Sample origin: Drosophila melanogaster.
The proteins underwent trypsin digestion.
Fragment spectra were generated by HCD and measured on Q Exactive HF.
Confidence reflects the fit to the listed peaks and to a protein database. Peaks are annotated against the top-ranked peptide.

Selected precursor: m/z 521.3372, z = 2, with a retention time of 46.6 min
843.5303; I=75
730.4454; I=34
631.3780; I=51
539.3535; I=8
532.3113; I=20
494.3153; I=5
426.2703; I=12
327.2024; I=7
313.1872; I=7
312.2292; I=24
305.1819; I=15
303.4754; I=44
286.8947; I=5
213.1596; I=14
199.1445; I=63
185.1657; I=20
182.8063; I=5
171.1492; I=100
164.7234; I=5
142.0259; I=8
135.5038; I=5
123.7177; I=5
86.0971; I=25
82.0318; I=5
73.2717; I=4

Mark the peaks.
305.1819: y3 +ASK
532.3113: y5 +NI
631.3780: y6 +V
730.4454: y7 +V
843.5303: y8 +L
199.1445: b2 +VV
312.2292: b3 +L
171.1492: a2
185.1657: internal VL-CO
213.1596: internal VL
313.1872: internal VVN
327.2024: internal VNI
426.2703: internal LVVN
86.0971: imm L/I

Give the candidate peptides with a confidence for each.
VVLVVNIASK
P(correct): 99%

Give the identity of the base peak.
That peak, m/z 171.1492, is a2: the first 2 residues (VV), charge 1+, minus CO.

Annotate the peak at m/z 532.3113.
At m/z 532.3113: y5, corresponding to the last 5 residues (NIASK), charge 1+.